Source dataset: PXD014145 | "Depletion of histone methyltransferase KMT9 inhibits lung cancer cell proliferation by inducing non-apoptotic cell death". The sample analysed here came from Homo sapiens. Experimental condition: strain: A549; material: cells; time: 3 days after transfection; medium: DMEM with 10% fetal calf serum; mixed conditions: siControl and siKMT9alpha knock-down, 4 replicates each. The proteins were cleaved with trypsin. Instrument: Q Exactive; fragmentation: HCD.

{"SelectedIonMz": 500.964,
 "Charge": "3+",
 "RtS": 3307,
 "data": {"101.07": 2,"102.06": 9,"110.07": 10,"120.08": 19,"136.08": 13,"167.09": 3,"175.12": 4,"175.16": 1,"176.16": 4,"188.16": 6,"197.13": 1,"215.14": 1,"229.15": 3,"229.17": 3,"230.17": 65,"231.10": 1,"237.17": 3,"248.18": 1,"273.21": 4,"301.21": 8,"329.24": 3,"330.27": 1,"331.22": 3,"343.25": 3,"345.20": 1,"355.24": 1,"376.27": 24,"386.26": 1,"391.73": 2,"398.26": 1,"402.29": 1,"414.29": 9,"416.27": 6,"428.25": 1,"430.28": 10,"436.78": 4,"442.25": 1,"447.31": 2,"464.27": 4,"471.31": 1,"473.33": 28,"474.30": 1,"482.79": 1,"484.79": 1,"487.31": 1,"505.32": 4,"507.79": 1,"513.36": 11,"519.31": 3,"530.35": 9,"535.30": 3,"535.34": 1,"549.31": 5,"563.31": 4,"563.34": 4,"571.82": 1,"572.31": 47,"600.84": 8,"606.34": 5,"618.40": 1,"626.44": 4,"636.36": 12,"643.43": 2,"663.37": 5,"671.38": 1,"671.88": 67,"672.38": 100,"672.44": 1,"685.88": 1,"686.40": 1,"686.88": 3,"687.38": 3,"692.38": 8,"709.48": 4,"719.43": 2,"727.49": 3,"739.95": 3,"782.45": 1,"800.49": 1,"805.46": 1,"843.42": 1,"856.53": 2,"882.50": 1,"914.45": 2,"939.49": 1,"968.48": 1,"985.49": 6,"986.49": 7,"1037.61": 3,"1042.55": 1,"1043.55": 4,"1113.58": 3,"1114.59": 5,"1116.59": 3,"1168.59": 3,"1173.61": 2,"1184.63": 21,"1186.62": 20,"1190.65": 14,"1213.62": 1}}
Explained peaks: no assignments
Interpretation: no confident match
Precursor neutral mass: 1499.870 Da